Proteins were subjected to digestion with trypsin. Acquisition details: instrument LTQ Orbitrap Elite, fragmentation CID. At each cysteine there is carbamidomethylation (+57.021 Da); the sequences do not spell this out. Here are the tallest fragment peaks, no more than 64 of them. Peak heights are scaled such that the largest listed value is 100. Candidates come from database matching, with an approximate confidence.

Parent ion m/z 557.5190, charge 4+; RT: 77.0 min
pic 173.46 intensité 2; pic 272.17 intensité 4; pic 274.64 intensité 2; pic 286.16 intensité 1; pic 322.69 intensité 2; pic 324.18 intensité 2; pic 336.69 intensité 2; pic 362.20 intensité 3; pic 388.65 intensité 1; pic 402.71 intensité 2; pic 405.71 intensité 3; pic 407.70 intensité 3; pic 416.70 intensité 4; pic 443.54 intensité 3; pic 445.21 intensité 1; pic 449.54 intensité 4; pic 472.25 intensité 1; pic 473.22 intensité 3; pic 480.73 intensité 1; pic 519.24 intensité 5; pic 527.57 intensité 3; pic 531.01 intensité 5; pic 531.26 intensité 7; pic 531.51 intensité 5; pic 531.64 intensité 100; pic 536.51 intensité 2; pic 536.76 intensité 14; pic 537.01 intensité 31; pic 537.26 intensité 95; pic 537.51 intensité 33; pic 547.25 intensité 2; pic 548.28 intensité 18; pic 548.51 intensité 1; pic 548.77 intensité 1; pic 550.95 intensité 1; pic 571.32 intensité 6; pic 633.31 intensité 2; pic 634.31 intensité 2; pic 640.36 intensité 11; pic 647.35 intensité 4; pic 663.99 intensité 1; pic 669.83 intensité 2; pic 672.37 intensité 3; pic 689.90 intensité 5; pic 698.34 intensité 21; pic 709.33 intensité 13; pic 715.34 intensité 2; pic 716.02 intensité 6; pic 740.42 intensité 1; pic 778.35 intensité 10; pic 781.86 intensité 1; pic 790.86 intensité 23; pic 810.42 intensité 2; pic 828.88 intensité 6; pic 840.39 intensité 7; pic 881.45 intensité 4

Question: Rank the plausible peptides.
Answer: SDRIVTCGADRN[Deamidated]AYVWSQK (probable)

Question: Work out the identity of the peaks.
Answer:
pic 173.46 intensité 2 [unassigned]; pic 272.17 intensité 4 [unassigned]; pic 274.64 intensité 2 [y(4)²⁺]; pic 286.16 intensité 1 [b(5)²⁺]; pic 322.69 intensité 2 [unassigned]; pic 324.18 intensité 2 [y(5)²⁺]; pic 336.69 intensité 2 [b(6)²⁺]; pic 362.20 intensité 3 [y(3)]; pic 388.65 intensité 1 [unassigned]; pic 402.71 intensité 2 [unassigned]; pic 405.71 intensité 3 [y(6)²⁺]; pic 407.70 intensité 3 [b(7)-H2O²⁺]; pic 416.70 intensité 4 [b(7)²⁺]; pic 443.54 intensité 3 [unassigned]; pic 445.21 intensité 1 [b(8)²⁺]; pic 449.54 intensité 4 [b(12)³⁺]; pic 472.25 intensité 1 [b(4)]; pic 473.22 intensité 3 [b(13)³⁺]; pic 480.73 intensité 1 [b(9)²⁺]; pic 519.24 intensité 5 [y(13)³⁺]; pic 527.57 intensité 3 [b(14)³⁺]; pic 531.01 intensité 5 [unassigned]; pic 531.26 intensité 7 [y(4)-NH3]; pic 531.51 intensité 5 [unassigned]; pic 531.64 intensité 100 [unassigned]; pic 536.51 intensité 2 [unassigned]; pic 536.76 intensité 14 [unassigned]; pic 537.01 intensité 31 [unassigned]; pic 537.26 intensité 95 [unassigned]; pic 537.51 intensité 33 [unassigned]; pic 547.25 intensité 2 [unassigned]; pic 548.28 intensité 18 [y(4)]; pic 548.51 intensité 1 [unassigned]; pic 548.77 intensité 1 [unassigned]; pic 550.95 intensité 1 [unassigned]; pic 571.32 intensité 6 [b(5)]; pic 633.31 intensité 2 [unassigned]; pic 634.31 intensité 2 [y(10)²⁺]; pic 640.36 intensité 11 [unassigned]; pic 647.35 intensité 4 [y(5)]; pic 663.99 intensité 1 [unassigned]; pic 669.83 intensité 2 [y(11)²⁺]; pic 672.37 intensité 3 [b(6)]; pic 689.90 intensité 5 [unassigned]; pic 698.34 intensité 21 [y(12)²⁺]; pic 709.33 intensité 13 [b(13)²⁺]; pic 715.34 intensité 2 [unassigned]; pic 716.02 intensité 6 [unassigned]; pic 740.42 intensité 1 [unassigned]; pic 778.35 intensité 10 [y(13)²⁺]; pic 781.86 intensité 1 [b(14)-H2O²⁺]; pic 790.86 intensité 23 [b(14)²⁺]; pic 810.42 intensité 2 [y(6)]; pic 828.88 intensité 6 [y(14)²⁺]; pic 840.39 intensité 7 [b(15)²⁺]; pic 881.45 intensité 4 [y(7)]